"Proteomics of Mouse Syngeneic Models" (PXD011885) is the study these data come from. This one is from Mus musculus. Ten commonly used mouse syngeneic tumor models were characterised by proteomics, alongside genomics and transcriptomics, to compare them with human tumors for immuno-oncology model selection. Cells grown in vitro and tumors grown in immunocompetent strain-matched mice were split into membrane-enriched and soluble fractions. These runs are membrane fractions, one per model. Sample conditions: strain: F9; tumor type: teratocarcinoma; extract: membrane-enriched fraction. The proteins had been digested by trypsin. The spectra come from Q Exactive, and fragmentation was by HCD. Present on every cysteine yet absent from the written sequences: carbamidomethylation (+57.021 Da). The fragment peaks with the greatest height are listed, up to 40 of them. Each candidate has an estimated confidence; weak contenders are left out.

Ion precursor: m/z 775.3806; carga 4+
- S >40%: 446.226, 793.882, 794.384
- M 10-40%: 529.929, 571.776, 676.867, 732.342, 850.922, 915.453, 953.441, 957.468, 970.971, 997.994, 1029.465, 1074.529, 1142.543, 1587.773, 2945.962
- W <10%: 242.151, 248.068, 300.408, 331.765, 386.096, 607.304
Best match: CSENKLPAELQELPGLTHQYWSAPSDK (90%)
Mods: only the fixed ones
Elemental formula: C136H208N36O45S
Calculated monoisotopic mass: 3097.4815 Da
Error: +3.8 ppm
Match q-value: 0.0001
Measured neutral mass: 3097.493 Da
Stretches of unproven order: C1-S2, E3-L6, P7-E9, Q11-L13, P14-Q19, Y20-A23, P24-K27
Marked peaks:
internal-LQ: 242.151
b2: 248.068
y4: 446.226
b10(2+): 571.776
b6: 732.342
y14(2+): 793.882
y14(2+) isotope: 794.384
y8: 953.441
b9: 1029.465
b10: 1142.543